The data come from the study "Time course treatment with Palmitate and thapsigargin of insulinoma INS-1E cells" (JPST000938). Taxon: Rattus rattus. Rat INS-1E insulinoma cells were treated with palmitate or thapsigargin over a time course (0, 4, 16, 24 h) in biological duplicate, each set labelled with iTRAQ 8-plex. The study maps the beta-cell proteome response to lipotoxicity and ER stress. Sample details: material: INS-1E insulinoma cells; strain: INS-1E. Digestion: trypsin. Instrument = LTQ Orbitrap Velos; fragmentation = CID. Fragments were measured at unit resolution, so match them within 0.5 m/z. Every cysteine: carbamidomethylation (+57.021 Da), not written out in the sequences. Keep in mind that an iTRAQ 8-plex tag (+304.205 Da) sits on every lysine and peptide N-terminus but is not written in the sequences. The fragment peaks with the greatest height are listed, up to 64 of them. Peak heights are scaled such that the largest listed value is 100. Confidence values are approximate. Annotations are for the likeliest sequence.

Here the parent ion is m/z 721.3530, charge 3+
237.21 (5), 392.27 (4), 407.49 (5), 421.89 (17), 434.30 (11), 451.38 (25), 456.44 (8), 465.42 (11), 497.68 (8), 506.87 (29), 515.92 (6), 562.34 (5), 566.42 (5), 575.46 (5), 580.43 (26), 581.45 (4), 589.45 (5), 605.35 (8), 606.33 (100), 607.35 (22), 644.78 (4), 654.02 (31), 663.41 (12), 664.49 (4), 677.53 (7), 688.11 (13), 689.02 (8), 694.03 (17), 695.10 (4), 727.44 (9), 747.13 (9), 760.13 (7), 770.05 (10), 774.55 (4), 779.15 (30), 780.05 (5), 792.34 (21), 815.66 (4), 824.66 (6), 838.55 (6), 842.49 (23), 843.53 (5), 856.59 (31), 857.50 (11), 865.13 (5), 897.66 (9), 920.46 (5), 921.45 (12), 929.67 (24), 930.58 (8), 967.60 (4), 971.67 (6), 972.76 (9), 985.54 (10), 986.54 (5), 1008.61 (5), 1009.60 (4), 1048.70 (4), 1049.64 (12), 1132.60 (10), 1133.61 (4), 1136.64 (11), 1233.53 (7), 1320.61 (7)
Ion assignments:
451.38: y1 +K
580.43: y2 +E
727.44: y3 +M(+15.99)
985.54: y5 +EE
1132.60: y6 +F
1233.53: y7 +T
1320.61: y8 +S
779.15: y10++ +VH
865.13: y12++ +GD
434.30: b1 +E
606.33: b3 +GD
842.49: b5 +VH
421.89: b5++
465.42: b6++ +S
515.92: b7++ +T
589.45: b8++ +F
654.02: b9++ +E
792.34: b11++ +EM(+15.99)
562.34: y2-H2O
838.55: y4-H2O
967.60: y5-H2O
770.05: y10-H2O++
456.44: b6-H2O++
506.87: b7-H2O++
856.59: y4 or b12++
581.45: y2 13C
607.35: b3 13C
843.53: b5 13C
986.54: y5 13C
1133.61: y6 13C
Likeliest peptide: EGDVHSTFEEM(+15.99)EK
Probability: 0.99
Calculated monoisotopic mass: 2161.0459 Da
Explained intensity: 65%